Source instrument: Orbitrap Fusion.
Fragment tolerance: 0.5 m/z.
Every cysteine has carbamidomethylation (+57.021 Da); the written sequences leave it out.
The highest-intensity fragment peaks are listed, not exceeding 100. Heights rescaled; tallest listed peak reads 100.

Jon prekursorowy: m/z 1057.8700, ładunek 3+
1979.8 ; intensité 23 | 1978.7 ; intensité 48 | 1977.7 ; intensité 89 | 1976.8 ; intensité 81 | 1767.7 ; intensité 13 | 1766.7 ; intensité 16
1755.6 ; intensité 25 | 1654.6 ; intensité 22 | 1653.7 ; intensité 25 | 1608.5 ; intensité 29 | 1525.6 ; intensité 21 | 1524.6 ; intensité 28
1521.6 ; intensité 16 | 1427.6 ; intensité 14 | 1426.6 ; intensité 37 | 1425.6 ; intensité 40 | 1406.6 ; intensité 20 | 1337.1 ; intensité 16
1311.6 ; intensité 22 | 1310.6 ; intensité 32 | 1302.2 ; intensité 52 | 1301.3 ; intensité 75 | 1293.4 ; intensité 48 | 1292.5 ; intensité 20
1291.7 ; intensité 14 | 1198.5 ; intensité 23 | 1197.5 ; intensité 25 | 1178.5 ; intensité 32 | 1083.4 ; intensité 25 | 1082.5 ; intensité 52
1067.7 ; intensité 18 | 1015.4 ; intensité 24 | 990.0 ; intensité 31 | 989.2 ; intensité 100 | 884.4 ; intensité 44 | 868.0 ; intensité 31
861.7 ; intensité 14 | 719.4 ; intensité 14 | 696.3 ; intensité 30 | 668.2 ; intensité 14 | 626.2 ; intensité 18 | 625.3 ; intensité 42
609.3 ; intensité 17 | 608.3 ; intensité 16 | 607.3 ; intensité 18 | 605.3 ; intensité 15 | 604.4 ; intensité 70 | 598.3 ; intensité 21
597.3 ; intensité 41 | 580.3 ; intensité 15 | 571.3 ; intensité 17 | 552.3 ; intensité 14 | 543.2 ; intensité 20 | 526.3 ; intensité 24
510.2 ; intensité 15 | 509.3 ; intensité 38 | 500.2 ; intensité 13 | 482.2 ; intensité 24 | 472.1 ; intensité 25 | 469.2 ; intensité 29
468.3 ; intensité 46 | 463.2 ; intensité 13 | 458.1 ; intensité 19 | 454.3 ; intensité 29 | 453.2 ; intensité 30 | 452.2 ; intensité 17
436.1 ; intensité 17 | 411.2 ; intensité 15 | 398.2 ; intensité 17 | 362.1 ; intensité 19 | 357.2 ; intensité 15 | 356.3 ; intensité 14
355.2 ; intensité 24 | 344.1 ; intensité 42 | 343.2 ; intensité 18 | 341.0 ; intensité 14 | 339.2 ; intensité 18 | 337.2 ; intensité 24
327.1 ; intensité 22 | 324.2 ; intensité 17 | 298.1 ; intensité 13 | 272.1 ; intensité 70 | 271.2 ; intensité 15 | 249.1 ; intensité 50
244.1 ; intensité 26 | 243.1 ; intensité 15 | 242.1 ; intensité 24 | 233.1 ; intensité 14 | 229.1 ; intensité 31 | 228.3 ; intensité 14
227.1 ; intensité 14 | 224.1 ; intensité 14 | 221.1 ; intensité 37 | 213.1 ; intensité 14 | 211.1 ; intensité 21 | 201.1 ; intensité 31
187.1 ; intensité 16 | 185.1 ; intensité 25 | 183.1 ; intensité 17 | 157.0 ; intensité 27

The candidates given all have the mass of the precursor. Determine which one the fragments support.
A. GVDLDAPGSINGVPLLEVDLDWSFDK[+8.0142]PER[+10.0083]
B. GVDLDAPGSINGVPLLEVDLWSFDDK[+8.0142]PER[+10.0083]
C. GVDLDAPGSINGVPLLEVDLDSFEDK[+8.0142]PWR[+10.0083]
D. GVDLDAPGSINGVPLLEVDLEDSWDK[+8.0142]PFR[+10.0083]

C

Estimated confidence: 99%
Annotated peaks:
157.0: b2
185.1: y1
244.1: a3
272.1: b3
468.3: y3
482.2: b5-H2O
500.2: b5
571.3: b6
604.4: y4
605.3: y4 isotope
668.2: b7
719.4: y5
868.0: y23+++
884.4: y14++
989.2: y16++
1082.5: y8
1083.4: y8 isotope
1197.5: y9
1198.5: y9 isotope
1301.3: y23++
1310.6: y10
1311.6: y10 isotope
1337.1: y24++
1425.6: y11
1426.6: y11 isotope
1524.6: y12
1525.6: y12 isotope
1653.7: y13
1654.6: y13 isotope
1766.7: y14
1767.7: y14 isotope